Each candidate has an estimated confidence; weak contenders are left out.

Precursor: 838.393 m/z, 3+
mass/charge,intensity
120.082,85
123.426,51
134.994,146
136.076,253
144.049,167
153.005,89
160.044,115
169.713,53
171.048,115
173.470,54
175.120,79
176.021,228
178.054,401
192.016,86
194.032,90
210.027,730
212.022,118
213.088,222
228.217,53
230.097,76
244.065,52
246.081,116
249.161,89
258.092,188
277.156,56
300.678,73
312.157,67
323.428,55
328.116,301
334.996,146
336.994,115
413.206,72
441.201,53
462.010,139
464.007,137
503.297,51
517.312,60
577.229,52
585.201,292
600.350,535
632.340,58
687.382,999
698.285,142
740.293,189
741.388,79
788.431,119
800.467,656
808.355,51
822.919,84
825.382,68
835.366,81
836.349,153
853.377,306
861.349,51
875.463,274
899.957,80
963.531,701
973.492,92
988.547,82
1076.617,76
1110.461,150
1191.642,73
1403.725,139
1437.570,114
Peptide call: SPDYNYLPC[Carbamidomethyl]PDDIYISPSQIR
Estimated confidence: very strong
Matched intensity: 58%
Bonds covered: 12 of 20
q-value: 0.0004
Protein's organism: Kuenenia stuttgartiensis
Measured neutral mass: 2512.157 Da
Order not fixed by the main ion series: S1-N5, P8-C9, P10-D11, S18-I20
Identified fragments:
136.076: Imm-Y
175.120: y1
213.088: int(PD)
230.097: int(PC[Carbamidomethyl]-CO)
249.161: int(YL-CO)
258.092: int(PC[Carbamidomethyl])
277.156: int(YL)
300.678: y5 2+
328.116: int(PDD)
441.201: int(PDDI)
503.297: y4
577.229: b5
585.201: int(PC[Carbamidomethyl]PDD)
600.350: y5
687.382: y6
698.285: int(PC[Carbamidomethyl]PDDI)
740.293: b6
800.467: y7
825.382: a7
835.366: b7-H2O
836.349: b7-NH3
853.377: b7
963.531: y8
1076.617: y9
1110.461: b9
1191.642: y10
1403.725: y12
1437.570: b12

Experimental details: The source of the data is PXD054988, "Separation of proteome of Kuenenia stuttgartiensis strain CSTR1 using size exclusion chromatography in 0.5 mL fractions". The sample derives from Candidatus Kuenenia stuttgartensis. Sample conditions: run type: fraction series; strain: CSTR1; material: cell extract; extract: size exclusion fraction F18 (0.5 mL); fraction: F18. The digestion used trypsin. Instrument and fragmentation method: Orbitrap Fusion, HCD.